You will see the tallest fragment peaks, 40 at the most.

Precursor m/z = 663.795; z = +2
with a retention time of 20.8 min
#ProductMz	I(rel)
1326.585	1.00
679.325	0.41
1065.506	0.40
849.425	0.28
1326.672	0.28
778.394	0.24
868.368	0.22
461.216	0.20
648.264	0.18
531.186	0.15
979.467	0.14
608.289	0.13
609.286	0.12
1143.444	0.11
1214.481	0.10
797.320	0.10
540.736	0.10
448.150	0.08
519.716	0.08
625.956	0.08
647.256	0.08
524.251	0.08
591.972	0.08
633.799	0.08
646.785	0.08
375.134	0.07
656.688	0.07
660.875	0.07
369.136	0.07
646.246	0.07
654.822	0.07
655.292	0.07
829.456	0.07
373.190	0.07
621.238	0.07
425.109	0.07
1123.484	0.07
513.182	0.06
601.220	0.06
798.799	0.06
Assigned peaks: 461.22 [y4], 608.29 [y5 +F], 679.33 [y6 +A], 778.39 [y7 +V], 849.43 [y8 +A], 1065.51 [y10 +SE], 648.26 [b6], 524.25 [y10-H2O^2], 531.19 [b5-H2O], 655.29 [precursor-NH3^2], 1326.59 [precursor], 448.15 [int C[Carbamidomethyl]SEA]
Candidate: TC[Carbamidomethyl]SEAVAFPC[Carbamidomethyl]GK
P(correct): 99%
Could also be: none
Molecular formula: C55H87N15O19S2; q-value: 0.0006; Neutral mass: 1325.575 Da

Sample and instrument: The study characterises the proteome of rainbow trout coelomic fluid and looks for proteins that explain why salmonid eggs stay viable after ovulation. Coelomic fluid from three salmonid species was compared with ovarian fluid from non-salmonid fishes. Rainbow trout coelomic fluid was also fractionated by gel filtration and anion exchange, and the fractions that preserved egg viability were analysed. The sample: organism: Oncorhynchus mykiss. The protease here was trypsin. MS/MS acquired on timsTOF Pro.